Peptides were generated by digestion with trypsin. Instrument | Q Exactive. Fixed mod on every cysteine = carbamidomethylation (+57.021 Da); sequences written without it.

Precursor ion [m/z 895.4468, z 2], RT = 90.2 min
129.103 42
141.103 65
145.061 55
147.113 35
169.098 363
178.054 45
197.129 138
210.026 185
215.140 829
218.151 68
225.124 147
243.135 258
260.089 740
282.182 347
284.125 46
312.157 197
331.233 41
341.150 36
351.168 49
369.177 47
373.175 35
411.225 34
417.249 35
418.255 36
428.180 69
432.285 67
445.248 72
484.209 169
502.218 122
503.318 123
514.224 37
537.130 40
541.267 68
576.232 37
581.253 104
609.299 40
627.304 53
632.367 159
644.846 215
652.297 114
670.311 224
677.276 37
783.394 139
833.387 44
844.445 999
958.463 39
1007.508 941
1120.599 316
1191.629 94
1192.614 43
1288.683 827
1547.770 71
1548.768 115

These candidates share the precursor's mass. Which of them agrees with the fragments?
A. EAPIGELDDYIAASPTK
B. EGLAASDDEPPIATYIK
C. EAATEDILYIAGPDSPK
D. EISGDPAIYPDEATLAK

D, peptide EISGDPAIYPDEATLAK.

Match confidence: near certain, 99%
Fragment ions:
y1-H2O 129.10
internal PA-CO 141.10
internal SG 145.06
y1 147.11
internal PA 169.10
a2 215.14
y2 218.15
b2-H2O 225.12
b2 243.14
internal SGD 260.09
internal PAI 282.18
internal DPA 284.13
b3-H2O 312.16
y3 331.23
internal GDPA 341.15
b4-H2O 369.18
internal ISGD 373.18
y4 432.29
internal PAIY 445.25
b5-H2O 484.21
b5 502.22
y5 503.32
b6-H2O 581.25
internal PDEATL 627.30
y6 632.37
y12++ 644.85
b7-H2O 652.30
b7 670.31
b8 783.39
y8 844.45
y9 1007.51
y10 1120.60
y11 1191.63
y12 1288.68
y15 1547.77
y15 isotope 1548.77